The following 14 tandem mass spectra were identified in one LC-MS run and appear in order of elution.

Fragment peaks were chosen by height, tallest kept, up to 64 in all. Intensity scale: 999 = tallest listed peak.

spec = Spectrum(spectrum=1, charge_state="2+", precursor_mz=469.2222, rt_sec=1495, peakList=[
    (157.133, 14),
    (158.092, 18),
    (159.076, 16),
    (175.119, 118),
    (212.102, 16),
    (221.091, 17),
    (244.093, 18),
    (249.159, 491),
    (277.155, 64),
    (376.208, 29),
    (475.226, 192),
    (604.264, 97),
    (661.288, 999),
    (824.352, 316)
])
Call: LYGEGNER
Probability correct: 99%
Theoretical neutral mass: 936.4301 Da
Bond coverage: 5 of 7
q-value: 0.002
Assigned peaks: 175.119 is y1, 475.226 is y4, 604.264 is y5, 661.288 is y6, 824.352 is y7, 277.155 is b2, 158.092 is y1-NH3, 249.159 is a2, 221.091 is YG internal, 244.093 is NE internal

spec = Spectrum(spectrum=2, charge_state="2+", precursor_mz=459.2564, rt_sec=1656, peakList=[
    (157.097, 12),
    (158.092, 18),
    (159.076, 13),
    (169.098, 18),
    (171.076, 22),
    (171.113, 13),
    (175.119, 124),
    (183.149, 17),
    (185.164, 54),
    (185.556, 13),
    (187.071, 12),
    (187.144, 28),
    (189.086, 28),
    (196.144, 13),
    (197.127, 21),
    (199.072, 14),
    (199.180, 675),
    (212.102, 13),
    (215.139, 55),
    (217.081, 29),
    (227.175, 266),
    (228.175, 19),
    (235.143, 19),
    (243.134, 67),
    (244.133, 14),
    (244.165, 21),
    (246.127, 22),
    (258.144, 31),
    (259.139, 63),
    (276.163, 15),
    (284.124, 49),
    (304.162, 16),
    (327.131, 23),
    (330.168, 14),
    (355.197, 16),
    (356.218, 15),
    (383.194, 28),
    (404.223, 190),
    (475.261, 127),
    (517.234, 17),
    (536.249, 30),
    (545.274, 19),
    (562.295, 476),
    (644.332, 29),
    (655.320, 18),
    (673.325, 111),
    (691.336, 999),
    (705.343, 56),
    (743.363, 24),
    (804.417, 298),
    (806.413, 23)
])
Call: ILESAGATR
Probability correct: 99%
Theoretical neutral mass: 916.4978 Da
Bond coverage: 7 of 8
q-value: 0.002
Assigned peaks: 175.119 is y1, 276.163 is y2, 404.223 is y4, 475.261 is y5, 562.295 is y6, 691.336 is y7, 804.417 is y8, 227.175 is b2, 356.218 is b3, 158.092 is y1-NH3, 259.139 is y2-NH3, 545.274 is y6-NH3, 673.325 is y7-H2O, 199.180 is a2, 159.076 is SA internal, 189.086 is ES-CO internal, 199.072 is ES-H2O internal, 215.139 is LE-CO internal, 217.081 is ES internal, 243.134 is LE internal

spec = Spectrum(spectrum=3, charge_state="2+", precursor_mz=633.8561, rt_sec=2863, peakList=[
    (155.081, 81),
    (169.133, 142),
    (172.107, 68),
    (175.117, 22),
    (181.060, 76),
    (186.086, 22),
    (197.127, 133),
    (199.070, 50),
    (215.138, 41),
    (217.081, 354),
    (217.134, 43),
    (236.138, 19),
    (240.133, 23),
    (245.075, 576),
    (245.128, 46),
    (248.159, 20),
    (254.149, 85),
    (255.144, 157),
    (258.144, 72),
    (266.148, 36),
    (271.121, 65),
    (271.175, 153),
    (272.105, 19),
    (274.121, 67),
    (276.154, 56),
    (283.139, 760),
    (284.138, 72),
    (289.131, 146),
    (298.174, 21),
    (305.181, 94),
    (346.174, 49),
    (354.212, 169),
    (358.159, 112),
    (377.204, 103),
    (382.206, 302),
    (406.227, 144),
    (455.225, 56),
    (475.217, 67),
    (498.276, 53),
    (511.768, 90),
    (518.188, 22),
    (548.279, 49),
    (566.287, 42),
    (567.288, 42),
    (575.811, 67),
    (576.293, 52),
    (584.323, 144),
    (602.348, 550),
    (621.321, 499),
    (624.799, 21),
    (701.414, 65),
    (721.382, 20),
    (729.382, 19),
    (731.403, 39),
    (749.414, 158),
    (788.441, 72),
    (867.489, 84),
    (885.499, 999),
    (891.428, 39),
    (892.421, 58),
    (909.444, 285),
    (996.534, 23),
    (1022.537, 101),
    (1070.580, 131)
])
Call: VPGQPSVPVTGTK
Probability correct: 99%
Theoretical neutral mass: 1265.6980 Da
Bond coverage: 10 of 12
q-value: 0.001
Assigned peaks: 248.159 is y2, 305.181 is y3, 406.227 is y4, 602.348 is y6, 701.414 is y7, 788.441 is y8, 885.499 is y9, 1070.580 is y11, 584.323 is y12 2+, 197.127 is b2, 254.149 is b3, 382.206 is b4, 566.287 is b6, 867.489 is y9-H2O, 996.534 is y10-NH3, 498.276 is y10-H2O 2+, 575.811 is y12-NH3 2+, 236.138 is b3-H2O, 548.279 is b6-H2O, 169.133 is a2, 354.212 is a4, 240.133 is VTG-H2O internal, 258.144 is VTG internal, 283.139 is PGQ internal, 298.174 is PVT internal

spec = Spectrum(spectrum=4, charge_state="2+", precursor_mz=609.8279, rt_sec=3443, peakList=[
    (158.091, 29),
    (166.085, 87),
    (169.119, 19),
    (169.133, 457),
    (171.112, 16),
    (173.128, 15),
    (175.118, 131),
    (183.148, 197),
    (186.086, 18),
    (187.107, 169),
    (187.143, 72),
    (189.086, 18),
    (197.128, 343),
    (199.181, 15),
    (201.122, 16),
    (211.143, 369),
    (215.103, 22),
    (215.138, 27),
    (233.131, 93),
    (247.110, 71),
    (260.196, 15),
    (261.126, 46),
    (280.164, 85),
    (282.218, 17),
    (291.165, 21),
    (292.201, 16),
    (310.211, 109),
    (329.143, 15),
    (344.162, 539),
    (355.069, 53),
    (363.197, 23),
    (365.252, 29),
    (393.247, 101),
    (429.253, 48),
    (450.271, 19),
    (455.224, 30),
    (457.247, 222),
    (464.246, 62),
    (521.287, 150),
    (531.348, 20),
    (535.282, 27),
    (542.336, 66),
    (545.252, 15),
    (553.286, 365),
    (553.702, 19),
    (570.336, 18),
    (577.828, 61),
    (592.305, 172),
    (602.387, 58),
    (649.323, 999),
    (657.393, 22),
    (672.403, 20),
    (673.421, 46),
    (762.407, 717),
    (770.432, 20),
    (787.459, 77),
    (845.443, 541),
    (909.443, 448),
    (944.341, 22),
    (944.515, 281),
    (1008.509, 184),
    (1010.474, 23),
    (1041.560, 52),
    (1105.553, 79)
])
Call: VPLM(+15.99)IGGATTSR
Probability correct: 99%
Theoretical neutral mass: 1217.6438 Da
Bond coverage: 9 of 11
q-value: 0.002
Assigned peaks: 175.118 is y1, 363.197 is y3, 464.246 is y4, 535.282 is y5, 592.305 is y6, 649.323 is y7, 762.407 is y8, 909.443 is y9, 455.224 is y9 2+, 197.128 is b2, 310.211 is b3, 457.247 is b4, 158.091 is y1-NH3, 845.443 is y9-CH4SO, 292.201 is b3-H2O, 393.247 is b4-CH4SO, 169.133 is a2, 282.218 is a3, 429.253 is a4, 577.828 is parent-CH4SO 2+, 171.112 is IG internal, 183.148 is PL-CO internal, 186.086 is GGA internal, 189.086 is TS internal, 211.143 is PL internal, 233.131 is LM(+15.99)-CO internal, 261.126 is LM(+15.99) internal

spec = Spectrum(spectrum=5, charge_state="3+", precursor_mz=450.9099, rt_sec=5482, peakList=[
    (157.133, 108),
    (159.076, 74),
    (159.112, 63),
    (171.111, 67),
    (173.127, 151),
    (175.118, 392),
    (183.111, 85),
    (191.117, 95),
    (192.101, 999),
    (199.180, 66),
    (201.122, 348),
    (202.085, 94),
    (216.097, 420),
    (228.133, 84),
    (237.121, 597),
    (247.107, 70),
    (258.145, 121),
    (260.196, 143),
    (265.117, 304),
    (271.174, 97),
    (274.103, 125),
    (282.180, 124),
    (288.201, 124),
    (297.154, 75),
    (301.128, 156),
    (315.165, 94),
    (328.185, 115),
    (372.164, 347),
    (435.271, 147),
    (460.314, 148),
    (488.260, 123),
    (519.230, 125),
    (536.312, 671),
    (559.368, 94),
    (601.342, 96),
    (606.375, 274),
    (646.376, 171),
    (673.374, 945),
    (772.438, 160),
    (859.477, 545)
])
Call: YTGGLSVHTFLR
Probability correct: 99%
Theoretical neutral mass: 1349.7092 Da
Bond coverage: 8 of 11
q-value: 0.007
Assigned peaks: 175.118 is y1, 288.201 is y2, 435.271 is y3, 536.312 is y4, 673.374 is y5, 772.438 is y6, 859.477 is y7, 265.117 is b2, 271.174 is y2-NH3, 328.185 is y5-H2O 2+, 247.107 is b2-H2O, 237.121 is a2, 159.076 is TG internal, 171.111 is GL internal, 173.127 is LS-CO internal, 183.111 is LS-H2O internal, 201.122 is LS internal, 216.097 is TGG internal, 228.133 is GGL internal, 258.145 is GLS internal, 315.165 is GGLS internal

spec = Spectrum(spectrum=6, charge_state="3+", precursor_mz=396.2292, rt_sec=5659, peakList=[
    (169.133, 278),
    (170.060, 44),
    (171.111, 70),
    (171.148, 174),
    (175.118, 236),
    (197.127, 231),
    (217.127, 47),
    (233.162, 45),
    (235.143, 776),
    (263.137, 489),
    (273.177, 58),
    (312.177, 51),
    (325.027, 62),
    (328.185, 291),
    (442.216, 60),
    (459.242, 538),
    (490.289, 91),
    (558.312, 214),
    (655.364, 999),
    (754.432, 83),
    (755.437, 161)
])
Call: GLYVVPVFHR
Probability correct: 99%
Theoretical neutral mass: 1185.6659 Da
Bond coverage: 7 of 9
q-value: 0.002
Assigned peaks: 175.118 is y1, 312.177 is y2, 459.242 is y3, 558.312 is y4, 655.364 is y5, 328.185 is y5 2+, 754.432 is y6, 171.111 is b2, 442.216 is y3-NH3, 169.133 is VP-CO internal, 197.127 is VP internal, 235.143 is YV-CO internal, 263.137 is YV internal

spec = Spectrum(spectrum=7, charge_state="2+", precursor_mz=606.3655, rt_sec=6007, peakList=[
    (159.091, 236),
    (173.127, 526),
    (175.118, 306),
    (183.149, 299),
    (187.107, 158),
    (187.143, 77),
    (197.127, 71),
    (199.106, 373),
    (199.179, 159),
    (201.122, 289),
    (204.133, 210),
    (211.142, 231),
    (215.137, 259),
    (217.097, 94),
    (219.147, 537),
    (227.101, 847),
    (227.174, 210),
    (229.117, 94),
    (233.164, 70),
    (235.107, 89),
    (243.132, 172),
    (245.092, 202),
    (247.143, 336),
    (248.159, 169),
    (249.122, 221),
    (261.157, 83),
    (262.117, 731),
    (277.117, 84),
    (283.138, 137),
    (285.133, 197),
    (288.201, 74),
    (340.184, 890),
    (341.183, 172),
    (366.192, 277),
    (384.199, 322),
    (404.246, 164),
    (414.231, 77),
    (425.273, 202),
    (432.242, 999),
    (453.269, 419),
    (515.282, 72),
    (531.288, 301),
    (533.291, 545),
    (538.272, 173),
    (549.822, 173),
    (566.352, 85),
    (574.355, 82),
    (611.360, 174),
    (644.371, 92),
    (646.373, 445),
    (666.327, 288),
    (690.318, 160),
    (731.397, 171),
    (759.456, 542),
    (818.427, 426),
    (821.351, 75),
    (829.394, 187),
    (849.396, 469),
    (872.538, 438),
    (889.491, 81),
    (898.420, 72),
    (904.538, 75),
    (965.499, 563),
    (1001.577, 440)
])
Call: LPELLITPSTK
Probability correct: 99%
Theoretical neutral mass: 1210.7173 Da
Bond coverage: 8 of 10
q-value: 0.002
Assigned peaks: 248.159 is y2, 432.242 is y4, 533.291 is y5, 646.373 is y6, 759.456 is y7, 872.538 is y8, 1001.577 is y9, 549.822 is y10 2+, 211.142 is b2, 340.184 is b3, 453.269 is b4, 566.352 is b5, 414.231 is y4-H2O, 515.282 is y5-H2O, 183.149 is a2, 425.273 is a4

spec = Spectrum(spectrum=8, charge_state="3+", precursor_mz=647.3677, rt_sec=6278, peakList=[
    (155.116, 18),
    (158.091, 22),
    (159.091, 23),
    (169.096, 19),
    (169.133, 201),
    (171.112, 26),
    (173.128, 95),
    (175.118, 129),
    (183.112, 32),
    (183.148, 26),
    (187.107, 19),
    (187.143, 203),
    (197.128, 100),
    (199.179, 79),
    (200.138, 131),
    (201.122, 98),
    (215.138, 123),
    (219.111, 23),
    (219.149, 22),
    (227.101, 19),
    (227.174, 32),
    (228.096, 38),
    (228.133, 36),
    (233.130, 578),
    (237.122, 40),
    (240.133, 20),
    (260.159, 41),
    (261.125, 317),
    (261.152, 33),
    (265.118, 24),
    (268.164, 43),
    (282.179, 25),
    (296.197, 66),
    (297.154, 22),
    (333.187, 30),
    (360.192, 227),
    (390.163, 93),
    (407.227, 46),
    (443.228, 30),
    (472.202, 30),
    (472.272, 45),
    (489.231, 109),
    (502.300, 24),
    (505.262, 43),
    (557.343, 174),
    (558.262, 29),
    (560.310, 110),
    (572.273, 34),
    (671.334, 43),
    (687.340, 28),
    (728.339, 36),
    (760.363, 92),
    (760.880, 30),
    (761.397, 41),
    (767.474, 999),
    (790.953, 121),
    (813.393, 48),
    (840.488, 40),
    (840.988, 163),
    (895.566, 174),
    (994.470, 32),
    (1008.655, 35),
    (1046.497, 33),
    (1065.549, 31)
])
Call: M(+15.99)LVTVDEQLKPLPVSVR
Probability correct: 99%
Theoretical neutral mass: 1939.0812 Da
Bond coverage: 8 of 16
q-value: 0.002
Assigned peaks: 175.118 is y1, 557.343 is y5, 767.474 is y7, 895.566 is y8, 1008.655 is y9, 790.953 is y14 2+, 840.488 is y15 2+, 261.125 is b2, 360.192 is b3, 560.310 is b5, 158.091 is y1-NH3, 197.128 is b2-CH4SO, 296.197 is b3-CH4SO, 443.228 is b4-H2O, 233.130 is a2, 169.096 is VS-H2O internal, 173.128 is VT-CO internal, 183.112 is VT-H2O internal, 187.107 is VS internal, 201.122 is VT internal, 472.202 is VDEQ internal

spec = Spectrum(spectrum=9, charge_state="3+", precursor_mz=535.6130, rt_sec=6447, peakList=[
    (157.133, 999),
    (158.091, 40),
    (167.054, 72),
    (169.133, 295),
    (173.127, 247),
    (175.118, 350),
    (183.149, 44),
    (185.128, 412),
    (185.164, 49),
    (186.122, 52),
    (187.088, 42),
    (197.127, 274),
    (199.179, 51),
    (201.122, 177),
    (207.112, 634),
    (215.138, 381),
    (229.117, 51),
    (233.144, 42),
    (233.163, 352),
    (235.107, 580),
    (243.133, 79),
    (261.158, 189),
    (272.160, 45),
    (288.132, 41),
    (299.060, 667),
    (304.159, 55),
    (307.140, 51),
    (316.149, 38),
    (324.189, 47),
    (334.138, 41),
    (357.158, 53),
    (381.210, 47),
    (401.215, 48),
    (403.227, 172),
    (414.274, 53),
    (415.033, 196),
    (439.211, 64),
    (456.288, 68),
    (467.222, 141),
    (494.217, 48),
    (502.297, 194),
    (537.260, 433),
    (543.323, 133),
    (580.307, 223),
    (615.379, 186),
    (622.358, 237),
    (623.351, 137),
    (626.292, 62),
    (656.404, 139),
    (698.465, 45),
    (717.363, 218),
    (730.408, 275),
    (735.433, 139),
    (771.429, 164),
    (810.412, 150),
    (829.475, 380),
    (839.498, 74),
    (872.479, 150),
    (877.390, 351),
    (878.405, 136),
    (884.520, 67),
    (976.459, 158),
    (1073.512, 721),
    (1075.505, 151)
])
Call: ALSFLPVC(+57.02)HIYER
Probability correct: 99%
Theoretical neutral mass: 1603.8181 Da
Bond coverage: 10 of 12
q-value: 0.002
Assigned peaks: 175.118 is y1, 304.159 is y2, 467.222 is y3, 580.307 is y4, 717.363 is y5, 877.390 is y6, 976.459 is y7, 1073.512 is y8, 537.260 is y8 2+, 185.128 is b2, 272.160 is b3, 158.091 is y1-NH3, 401.215 is b4-H2O, 157.133 is a2, 357.158 is PVC(+57.02) internal, 494.217 is PVC(+57.02)H internal

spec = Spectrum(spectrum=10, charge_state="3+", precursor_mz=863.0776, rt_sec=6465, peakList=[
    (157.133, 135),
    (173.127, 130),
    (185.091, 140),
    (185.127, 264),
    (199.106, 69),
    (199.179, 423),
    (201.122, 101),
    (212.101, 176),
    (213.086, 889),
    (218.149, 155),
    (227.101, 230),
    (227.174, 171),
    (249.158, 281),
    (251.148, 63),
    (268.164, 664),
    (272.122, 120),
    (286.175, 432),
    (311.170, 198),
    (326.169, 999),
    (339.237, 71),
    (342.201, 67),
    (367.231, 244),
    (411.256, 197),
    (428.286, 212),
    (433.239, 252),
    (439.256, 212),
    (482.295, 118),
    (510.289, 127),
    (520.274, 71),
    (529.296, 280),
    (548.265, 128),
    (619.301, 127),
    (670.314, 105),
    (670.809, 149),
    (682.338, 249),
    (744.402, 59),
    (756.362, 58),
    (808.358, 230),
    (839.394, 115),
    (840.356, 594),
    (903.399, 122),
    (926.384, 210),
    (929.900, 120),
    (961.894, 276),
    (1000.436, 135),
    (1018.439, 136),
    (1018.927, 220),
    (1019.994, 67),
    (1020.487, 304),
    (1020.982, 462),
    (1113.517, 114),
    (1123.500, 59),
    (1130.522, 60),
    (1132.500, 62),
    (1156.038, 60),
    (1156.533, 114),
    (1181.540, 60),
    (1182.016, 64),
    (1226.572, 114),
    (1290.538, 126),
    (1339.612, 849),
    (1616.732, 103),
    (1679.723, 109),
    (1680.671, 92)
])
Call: IIPDLLAGDPEYC(+57.02)NIM(+15.99)HADGAGTK
Probability correct: 99%
Theoretical neutral mass: 2586.2094 Da
Bond coverage: 14 of 23
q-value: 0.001
Assigned peaks: 433.239 is y5, 548.265 is y6, 619.301 is y7, 756.362 is y8, 903.399 is y9, 1130.522 is y11, 1290.538 is y12, 1679.723 is y15, 840.356 is y15 2+, 926.384 is y17 2+, 961.894 is y18 2+, 1018.439 is y19 2+, 1132.500 is y21 2+, 227.174 is b2, 439.256 is b4, 1020.487 is b18 2+, 839.394 is y9-CH4SO, 1113.517 is y11-NH3, 808.358 is y15-CH4SO 2+, 929.900 is y18-CH4SO 2+, 1123.500 is y21-H2O 2+, 199.179 is a2, 411.256 is a4, 326.169 is IPD internal, 342.201 is DLL internal, 510.289 is PDLLA internal, 1020.982 is b18 2+ isotope

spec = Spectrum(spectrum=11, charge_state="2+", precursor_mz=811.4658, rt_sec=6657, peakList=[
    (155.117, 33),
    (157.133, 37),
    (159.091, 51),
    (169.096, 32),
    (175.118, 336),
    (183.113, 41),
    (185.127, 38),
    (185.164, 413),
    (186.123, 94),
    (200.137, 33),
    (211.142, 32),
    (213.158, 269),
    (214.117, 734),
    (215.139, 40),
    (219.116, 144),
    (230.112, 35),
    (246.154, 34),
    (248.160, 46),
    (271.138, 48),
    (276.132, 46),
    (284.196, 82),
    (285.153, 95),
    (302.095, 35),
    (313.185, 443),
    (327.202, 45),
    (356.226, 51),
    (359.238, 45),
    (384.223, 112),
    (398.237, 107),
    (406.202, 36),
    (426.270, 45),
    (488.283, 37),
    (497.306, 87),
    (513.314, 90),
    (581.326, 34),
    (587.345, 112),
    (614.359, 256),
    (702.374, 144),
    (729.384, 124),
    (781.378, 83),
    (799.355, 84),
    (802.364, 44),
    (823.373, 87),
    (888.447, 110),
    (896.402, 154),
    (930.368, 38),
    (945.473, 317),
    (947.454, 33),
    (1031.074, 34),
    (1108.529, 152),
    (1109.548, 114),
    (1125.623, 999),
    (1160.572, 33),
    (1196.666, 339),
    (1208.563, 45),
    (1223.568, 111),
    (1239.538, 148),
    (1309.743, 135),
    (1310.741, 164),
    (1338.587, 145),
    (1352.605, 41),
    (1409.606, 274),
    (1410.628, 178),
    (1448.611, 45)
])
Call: VNVIAPSLVDTPLAGR
Probability correct: 99%
Theoretical neutral mass: 1620.9199 Da
Bond coverage: 8 of 15
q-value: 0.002
Assigned peaks: 175.118 is y1, 513.314 is y5, 614.359 is y6, 729.384 is y7, 1125.623 is y11, 1196.666 is y12, 1309.743 is y13, 214.117 is b2, 313.185 is b3, 426.270 is b4, 497.306 is b5, 186.123 is a2, 157.133 is IA-CO internal, 169.096 is AP internal, 185.127 is IA internal, 185.164 is VI-CO internal, 211.142 is PL internal, 213.158 is VI internal, 284.196 is VIA internal, 327.202 is NVI internal, 398.237 is NVIA internal, 1310.741 is y13 isotope

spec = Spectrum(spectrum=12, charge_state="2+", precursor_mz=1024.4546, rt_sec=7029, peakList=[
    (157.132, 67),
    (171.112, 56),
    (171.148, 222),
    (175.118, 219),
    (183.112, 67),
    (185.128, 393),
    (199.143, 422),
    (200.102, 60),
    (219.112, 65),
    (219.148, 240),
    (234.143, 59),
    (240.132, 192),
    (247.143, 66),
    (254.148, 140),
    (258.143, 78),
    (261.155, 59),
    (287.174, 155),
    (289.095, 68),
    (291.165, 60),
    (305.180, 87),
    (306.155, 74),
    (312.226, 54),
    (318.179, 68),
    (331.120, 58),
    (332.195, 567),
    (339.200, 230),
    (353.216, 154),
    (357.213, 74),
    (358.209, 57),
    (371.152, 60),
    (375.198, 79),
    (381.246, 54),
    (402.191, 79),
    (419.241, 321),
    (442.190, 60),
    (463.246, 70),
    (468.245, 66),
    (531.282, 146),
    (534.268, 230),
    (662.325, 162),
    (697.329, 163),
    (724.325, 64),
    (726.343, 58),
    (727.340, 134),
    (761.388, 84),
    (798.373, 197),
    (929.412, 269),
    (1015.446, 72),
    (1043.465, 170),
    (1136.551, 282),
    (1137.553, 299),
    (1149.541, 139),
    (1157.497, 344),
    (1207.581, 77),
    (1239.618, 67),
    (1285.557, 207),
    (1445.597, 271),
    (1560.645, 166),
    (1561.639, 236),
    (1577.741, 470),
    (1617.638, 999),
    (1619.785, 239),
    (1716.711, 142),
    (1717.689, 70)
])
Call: LAFVGDC(+57.02)QNNMTYDLMR
Probability correct: 99%
Theoretical neutral mass: 2046.8962 Da
Bond coverage: 14 of 16
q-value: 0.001
Assigned peaks: 175.118 is y1, 306.155 is y2, 419.241 is y3, 534.268 is y4, 697.329 is y5, 798.373 is y6, 929.412 is y7, 1043.465 is y8, 1157.497 is y9, 1285.557 is y10, 1445.597 is y11, 1617.638 is y13, 1716.711 is y14, 185.128 is b2, 332.195 is b3, 157.132 is a2, 1015.446 is parent-H2O 2+, 219.112 is AF internal, 219.148 is FV-CO internal, 247.143 is FV internal, 289.095 is C(+57.02)Q internal, 318.179 is AFV internal, 375.198 is AFVG internal

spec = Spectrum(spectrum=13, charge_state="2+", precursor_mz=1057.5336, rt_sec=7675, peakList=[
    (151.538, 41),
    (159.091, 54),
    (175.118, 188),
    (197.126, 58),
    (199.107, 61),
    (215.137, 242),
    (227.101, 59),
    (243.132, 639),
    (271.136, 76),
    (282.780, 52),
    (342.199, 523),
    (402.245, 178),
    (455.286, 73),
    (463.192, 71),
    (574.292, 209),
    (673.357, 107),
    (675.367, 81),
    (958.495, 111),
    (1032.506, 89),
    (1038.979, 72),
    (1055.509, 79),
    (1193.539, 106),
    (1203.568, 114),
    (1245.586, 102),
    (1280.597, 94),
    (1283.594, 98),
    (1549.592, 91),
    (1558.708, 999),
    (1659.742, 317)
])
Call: LEVITPEENMGDIVGDLNR
Probability correct: 90%
Theoretical neutral mass: 2113.0361 Da
Bond coverage: 10 of 18
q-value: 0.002
Assigned peaks: 175.118 is y1, 402.245 is y3, 574.292 is y5, 673.357 is y6, 958.495 is y9, 1203.568 is y11, 1558.708 is y14, 1659.742 is y15, 243.132 is b2, 342.199 is b3, 455.286 is b4, 215.137 is a2, 199.107 is TP internal, 227.101 is PE internal

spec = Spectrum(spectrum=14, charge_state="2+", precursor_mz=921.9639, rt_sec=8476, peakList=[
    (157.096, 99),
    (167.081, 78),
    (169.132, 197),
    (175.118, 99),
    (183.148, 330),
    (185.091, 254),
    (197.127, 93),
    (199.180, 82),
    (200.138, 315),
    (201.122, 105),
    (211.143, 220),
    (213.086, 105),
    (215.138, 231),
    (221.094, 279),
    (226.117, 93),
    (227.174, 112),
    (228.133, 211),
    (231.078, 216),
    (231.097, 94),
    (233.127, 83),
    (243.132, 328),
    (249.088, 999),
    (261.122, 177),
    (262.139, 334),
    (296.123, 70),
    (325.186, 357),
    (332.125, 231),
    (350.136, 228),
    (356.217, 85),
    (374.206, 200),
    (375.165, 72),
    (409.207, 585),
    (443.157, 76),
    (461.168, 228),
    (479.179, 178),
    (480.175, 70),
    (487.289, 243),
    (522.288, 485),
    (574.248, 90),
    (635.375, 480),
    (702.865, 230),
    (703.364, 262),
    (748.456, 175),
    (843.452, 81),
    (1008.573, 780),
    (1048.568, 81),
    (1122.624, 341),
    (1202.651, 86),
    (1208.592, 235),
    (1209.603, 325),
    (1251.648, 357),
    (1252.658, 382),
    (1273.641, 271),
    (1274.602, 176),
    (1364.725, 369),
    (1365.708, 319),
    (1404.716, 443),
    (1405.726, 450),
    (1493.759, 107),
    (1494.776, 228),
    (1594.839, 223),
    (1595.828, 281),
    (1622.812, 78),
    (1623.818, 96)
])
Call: M(+15.99)TTELENPYILLFDK
Probability correct: 99%
Theoretical neutral mass: 1841.9121 Da
Bond coverage: 11 of 14
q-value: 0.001
Assigned peaks: 262.139 is y2, 409.207 is y3, 522.288 is y4, 635.375 is y5, 748.456 is y6, 1008.573 is y8, 1122.624 is y9, 1251.648 is y10, 1364.725 is y11, 1493.759 is y12, 1594.839 is y13, 249.088 is b2, 350.136 is b3, 479.179 is b4, 185.091 is b2-CH4SO, 231.078 is b2-H2O, 332.125 is b3-H2O, 461.168 is b4-H2O, 574.248 is b5-H2O, 221.094 is a2, 199.180 is IL-CO internal, 213.086 is TE-H2O internal, 215.138 is EL-CO internal, 227.174 is IL internal, 231.097 is TE internal, 233.127 is PY-CO internal, 243.132 is EL internal, 261.122 is PY internal, 374.206 is PYI internal, 375.165 is NPY internal, 487.289 is PYIL internal, 1252.658 is y10 isotope

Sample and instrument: The proteins were cleaved with trypsin. Data acquired on Q Exactive.